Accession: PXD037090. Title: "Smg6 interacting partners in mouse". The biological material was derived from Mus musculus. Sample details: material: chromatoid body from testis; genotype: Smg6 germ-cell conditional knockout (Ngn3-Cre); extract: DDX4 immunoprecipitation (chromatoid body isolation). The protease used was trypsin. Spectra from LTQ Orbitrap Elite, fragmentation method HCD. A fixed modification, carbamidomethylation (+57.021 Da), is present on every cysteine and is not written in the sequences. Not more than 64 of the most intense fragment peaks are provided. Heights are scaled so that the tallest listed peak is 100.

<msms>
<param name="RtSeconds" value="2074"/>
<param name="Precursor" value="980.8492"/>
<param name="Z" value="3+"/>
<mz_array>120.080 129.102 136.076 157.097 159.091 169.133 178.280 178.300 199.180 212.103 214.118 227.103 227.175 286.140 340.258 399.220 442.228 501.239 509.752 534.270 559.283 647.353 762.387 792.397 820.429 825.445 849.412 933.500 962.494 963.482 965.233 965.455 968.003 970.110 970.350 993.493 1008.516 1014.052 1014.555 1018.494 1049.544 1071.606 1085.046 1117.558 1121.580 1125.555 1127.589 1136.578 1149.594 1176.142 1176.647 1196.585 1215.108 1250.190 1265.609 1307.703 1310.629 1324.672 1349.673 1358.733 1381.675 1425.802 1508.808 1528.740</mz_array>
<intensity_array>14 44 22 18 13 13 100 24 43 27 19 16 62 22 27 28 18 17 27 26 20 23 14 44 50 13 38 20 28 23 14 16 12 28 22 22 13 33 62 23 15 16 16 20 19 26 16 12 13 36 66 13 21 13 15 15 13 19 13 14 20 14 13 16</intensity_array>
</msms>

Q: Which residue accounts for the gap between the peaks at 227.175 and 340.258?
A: Observed difference: 113.083. Matching residue: leucine or isoleucine (L/I). Residue mass: 113.084.

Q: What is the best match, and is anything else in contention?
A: LLLATMEALN[Deamidated]GGKVFANAYLSDLGGCIK, probability 0.90

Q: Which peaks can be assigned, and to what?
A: y5 at 534.270; y6 at 647.353; y7 at 762.387; y8 at 849.412; y9 at 962.494; y10 at 1125.555; y11 at 1196.585; y12 at 1310.629; y13 at 1381.675; y14 at 1528.740; y20++ at 1049.544; y21++ at 1085.046; y23++ at 1215.108; y24++ at 1265.609; b2 at 227.175; b3 at 340.258; y1-H2O at 129.102; b8-H2O at 825.445; a2 at 199.180; LN[Deamidated]G internal at 286.140; F immonium at 120.080; Y immonium at 136.076